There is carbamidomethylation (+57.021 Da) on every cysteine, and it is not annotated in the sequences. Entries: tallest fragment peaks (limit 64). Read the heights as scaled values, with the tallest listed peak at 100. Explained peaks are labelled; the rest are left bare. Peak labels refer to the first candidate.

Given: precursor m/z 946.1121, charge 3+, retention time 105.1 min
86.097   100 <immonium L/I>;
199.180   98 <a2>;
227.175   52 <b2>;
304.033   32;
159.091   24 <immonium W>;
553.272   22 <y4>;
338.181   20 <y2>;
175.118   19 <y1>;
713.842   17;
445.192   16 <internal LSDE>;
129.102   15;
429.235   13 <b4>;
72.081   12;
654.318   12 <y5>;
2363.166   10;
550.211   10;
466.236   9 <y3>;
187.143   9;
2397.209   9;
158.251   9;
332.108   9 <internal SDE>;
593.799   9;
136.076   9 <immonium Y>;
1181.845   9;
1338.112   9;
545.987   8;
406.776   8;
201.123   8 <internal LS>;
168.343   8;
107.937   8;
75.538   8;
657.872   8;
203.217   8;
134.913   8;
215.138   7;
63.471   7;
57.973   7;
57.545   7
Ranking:
1. LLSDEFAAPEKFNWGYDAQTSQYR | high, 90%
Calculated mass: 2835.3140 Da; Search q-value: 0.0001; Source protein: Hsp60-like protein (CNAG_03891, J9VJ21); Residues: 496-519; Taxon: Cryptococcus neoformans; Neutral mass: 2835.314 Da

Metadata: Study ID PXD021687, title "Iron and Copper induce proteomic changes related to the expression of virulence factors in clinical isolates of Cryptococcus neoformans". Organism(s): Cryptococcus neoformans VNI. Conditions of this sample: strain: clinical isolate 2807 (VNI); material: cytoplasmic protein extract of yeast cells; medium: minimal medium. Peptides were generated by digestion with trypsin. The instrument was Q Exactive HF.